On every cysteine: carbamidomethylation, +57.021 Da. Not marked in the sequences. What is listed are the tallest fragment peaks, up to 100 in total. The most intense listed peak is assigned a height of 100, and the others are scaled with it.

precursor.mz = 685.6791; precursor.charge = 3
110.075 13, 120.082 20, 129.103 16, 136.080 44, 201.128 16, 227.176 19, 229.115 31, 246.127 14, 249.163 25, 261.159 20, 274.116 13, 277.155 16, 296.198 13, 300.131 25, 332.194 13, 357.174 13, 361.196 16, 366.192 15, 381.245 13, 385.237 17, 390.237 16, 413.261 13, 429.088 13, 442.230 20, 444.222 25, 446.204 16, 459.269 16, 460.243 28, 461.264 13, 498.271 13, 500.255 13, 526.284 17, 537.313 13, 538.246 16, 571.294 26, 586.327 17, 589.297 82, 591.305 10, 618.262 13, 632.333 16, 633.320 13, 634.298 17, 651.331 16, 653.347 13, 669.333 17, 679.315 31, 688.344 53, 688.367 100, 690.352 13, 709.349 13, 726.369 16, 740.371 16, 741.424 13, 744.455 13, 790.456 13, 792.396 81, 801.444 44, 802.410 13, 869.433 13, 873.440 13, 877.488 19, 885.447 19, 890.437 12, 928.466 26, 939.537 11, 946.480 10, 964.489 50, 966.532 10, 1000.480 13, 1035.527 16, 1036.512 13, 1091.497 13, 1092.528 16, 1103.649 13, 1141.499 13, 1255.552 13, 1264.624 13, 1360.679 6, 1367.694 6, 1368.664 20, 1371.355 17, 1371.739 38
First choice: LLYECIPMAYIVEQAGGK [99%]
Modified residues: only the fixed ones
Chemical formula: C93H147N21O27S2
Theoretical neutral mass: 2054.0217 Da
Error: -3.0 ppm
Order not shown by the fragments: E4-C5, P7-M8, A9-Y10, G16-K18
Fragment ions: y7+ 688.367 | y6+ 589.297 | b6+ 792.396 | y8+ 801.444 | b5+ 679.315 | y5+ 460.243 | y6-H2O+ 571.294 | y3+ 261.159 | b2+ 227.176 | y10+ 1035.527 | y1-H2O+ 129.103 | b3+ 390.237 | y12++ 632.333 | y4+ 332.194 | b11+ 1367.694

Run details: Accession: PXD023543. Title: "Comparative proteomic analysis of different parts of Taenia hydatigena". Species: Taenia hydatigena. Protein cleavage by trypsin. Spectra were acquired on TripleTOF 5600.